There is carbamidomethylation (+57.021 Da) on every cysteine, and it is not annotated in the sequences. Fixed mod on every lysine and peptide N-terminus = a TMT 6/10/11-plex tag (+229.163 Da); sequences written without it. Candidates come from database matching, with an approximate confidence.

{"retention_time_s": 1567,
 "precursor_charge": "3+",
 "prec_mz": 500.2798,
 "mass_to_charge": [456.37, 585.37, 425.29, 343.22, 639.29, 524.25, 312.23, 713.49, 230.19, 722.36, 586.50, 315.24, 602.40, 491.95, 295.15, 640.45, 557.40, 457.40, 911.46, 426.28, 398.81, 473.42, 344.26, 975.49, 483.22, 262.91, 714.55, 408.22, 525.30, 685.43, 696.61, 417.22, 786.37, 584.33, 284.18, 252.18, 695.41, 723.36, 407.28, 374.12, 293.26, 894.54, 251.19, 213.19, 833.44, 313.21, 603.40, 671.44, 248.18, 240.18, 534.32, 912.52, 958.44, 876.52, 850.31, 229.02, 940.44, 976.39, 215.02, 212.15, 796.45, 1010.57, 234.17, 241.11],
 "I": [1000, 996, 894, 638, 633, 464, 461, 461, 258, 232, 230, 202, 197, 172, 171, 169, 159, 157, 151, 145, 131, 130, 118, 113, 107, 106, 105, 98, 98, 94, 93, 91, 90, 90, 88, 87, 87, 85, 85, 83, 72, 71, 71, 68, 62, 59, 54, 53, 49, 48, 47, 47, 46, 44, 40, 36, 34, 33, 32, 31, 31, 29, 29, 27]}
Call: ILEQM[Oxidation]DVIHR
Estimated probability: 99%
Modified residues: oxidation on M5
Chemical formula: C62[13C]4H112N17[15N]O19S
Theoretical neutral mass: 1497.8176 Da
Mass error: -0.0 ppm
Bonds covered: 8 of 9
Protein: Dipeptidase 1 (Dpep1, P31428)
Location: 98-107
Species: Mus musculus
Observed mass: 1497.818 Da
Stretches of unproven order: H9-R10
Peaks accounted for:
213.19,y3++
262.91,y4++ or y6+++
295.15,y2-NH3
312.23,y2
315.24,a1
343.22,b1
407.28,y3-H2O
408.22,y3-NH3
425.29,y3
426.28,y3 M+1
456.37,b2
457.40,b2 M+1
524.25,y4
525.30,y4 M+1
557.40,a3
585.37,b3
586.50,b3 M+1
639.29,y5
640.45,y5 M+1
685.43,a4
695.41,b4-H2O
713.49,b4
714.55,b4 M+1
786.37,y6
958.44,b6-NH3
975.49,b6
976.39,b6 M+1

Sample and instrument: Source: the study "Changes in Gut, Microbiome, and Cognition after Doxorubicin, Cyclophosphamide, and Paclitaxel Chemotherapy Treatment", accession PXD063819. Source species: Mus musculus. Protein reduced, alkylated, chloroform/methanol extracted, trypsin digested, TMT 10-plex labelled and pooled; high-pH reversed-phase fractionation into 18 super-fractions; nanoLC C18 on Orbitrap Eclipse with SPS-MS3 reporter quantification. Protein cleavage by trypsin. MS/MS acquired on Orbitrap Eclipse. Fragments were measured at unit resolution, so match them within 0.5 m/z.